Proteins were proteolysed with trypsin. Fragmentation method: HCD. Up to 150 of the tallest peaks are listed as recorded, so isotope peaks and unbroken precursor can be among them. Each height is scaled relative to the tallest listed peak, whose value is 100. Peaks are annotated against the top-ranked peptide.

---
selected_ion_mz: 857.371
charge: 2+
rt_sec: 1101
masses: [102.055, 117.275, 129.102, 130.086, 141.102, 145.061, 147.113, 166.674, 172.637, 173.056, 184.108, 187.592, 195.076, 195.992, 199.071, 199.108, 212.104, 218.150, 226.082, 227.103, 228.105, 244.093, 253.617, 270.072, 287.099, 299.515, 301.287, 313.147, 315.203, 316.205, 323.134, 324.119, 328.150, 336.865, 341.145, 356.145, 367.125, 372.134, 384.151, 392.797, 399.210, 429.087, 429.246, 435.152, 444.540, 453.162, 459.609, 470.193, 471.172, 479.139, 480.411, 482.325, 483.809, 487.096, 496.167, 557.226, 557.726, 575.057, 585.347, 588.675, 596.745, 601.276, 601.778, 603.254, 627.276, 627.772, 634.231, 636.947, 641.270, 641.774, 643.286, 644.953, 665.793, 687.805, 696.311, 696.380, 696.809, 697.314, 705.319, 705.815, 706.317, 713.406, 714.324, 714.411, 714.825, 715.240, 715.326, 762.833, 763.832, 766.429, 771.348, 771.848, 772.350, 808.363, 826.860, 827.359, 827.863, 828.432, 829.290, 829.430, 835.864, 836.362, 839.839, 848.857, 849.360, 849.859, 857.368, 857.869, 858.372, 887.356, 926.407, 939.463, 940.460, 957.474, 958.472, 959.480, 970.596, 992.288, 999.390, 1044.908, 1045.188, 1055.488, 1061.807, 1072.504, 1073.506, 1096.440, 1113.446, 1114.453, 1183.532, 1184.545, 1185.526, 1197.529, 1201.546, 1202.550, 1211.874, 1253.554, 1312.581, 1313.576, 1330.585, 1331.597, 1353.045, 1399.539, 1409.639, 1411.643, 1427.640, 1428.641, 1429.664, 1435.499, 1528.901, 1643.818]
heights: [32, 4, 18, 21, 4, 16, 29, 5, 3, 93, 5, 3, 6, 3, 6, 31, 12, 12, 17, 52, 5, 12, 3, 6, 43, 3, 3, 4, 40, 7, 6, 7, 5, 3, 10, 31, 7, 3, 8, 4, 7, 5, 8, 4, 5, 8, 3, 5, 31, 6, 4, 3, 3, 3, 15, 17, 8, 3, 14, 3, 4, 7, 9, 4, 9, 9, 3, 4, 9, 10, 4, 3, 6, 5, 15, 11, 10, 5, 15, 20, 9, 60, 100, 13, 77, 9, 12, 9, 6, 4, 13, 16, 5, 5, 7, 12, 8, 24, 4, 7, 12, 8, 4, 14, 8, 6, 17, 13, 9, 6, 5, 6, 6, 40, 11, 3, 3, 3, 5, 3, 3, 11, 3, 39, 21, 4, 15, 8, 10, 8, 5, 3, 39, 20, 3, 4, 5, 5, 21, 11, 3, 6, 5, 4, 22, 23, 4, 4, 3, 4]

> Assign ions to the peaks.
mz,ion
714.324,y12++
173.056,b1
714.825,y12++ isotope
713.406,y6
227.103,int PE
287.099,b2
957.474,y8
315.203,y3
1072.504,y9
1201.546,y10
102.055,immonium E
199.108,int PE-CO
471.172,int PEED
356.145,int PEE
147.113,y1
828.432,y7
1428.641,y12 isotope
1427.640,y12
130.086,y1-NH3
1073.506,y9 isotope
1330.585,y11
705.815,y12-NH3++
1202.550,y10 isotope
129.102,y1-H2O
857.368,p++
145.061,a1
771.848,y13++ isotope
705.319,y12-H2O++
496.167,b4-NH3
585.347,y5
848.857,p-NH3++
857.869,p++ isotope
771.348,y13++
714.411,y6 isotope
218.150,y2
715.326,y12++ 2nd isotope
244.093,int DQ
212.104,int NP
696.380,y6-NH3
958.472,y8 isotope
1331.597,y11 isotope
341.145,int NPE
1183.532,y10-H2O
706.317,y12-NH3++ isotope
715.240,int PEEDED
762.833,y13-NH3++
858.372,p++ 2nd isotope
601.778,y10++ isotope
1184.545,y10-H2O isotope
849.360,p-NH3++ isotope
384.151,b3
429.246,y4
829.430,y7 isotope
399.210,int QRN
601.276,y10++
316.205,y3 isotope
367.125,b3-NH3
270.072,b2-NH3
849.859,p-NH3++ 2nd isotope
323.134,int NPE-H2O
939.463,y8-H2O
1399.539,b11
665.793,y11++
940.460,y8-H2O isotope
1313.576,y11-H2O isotope
1409.639,y12-H2O
184.108,int NP-CO
772.350,y13++ 2nd isotope
1312.581,y11-H2O
228.105,int PE isotope
959.480,y8 2nd isotope

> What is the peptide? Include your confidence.
[+43.0058]-ENPEEDEDQRNPAK
Match confidence: firm
Runners-up: none

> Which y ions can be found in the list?
y1, y2, y3, y4, y5, y6, y7, y8, y9, y10, y11, y12 and y13.

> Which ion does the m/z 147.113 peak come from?
The identity of the m/z 147.113 peak is y1: the last residue (K), charge 1+.